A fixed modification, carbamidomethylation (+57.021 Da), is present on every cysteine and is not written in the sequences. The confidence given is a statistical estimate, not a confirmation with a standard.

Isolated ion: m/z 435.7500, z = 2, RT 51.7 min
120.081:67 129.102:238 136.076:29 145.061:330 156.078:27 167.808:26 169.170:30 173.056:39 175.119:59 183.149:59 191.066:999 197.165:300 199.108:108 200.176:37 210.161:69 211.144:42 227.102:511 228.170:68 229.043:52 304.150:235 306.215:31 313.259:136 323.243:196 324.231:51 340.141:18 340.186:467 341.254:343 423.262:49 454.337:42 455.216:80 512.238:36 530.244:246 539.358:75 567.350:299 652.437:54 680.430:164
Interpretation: KVIPELN[+0.9840]G
Estimated confidence: 98%
PTMs: deamidation on N7
Intensity explained: 76%
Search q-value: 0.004
Source protein: Glyceraldehyde-3-phosphate dehydrogenase (GAPDH, P04406)
Protein's organism: Homo sapiens
Stretches of unproven order: K1-V2, P4-E5, N7-G8
Ion assignments: {"y2-18": 173.056, "y2": 191.066, "int(PE-28)": 199.108, "a2": 200.176, "b2-18": 210.161, "b2-17": 211.144, "int(PE)": 227.102, "b2": 228.170, "y3": 304.150, "a3": 313.259, "b3-18": 323.243, "b3-17": 324.231, "int(IPE)": 340.186, "b3": 341.254, "int(PELN[+0.9840])": 455.216, "y5-18": 512.238, "y5": 530.244, "a5": 539.358, "b5": 567.350, "a6": 652.437, "b6": 680.430}

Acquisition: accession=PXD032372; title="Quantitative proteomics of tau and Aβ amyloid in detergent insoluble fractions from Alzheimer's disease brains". Biological source: Homo sapiens. Digestion protease: Lys-N. Instrument: Orbitrap Eclipse (fragmentation by HCD).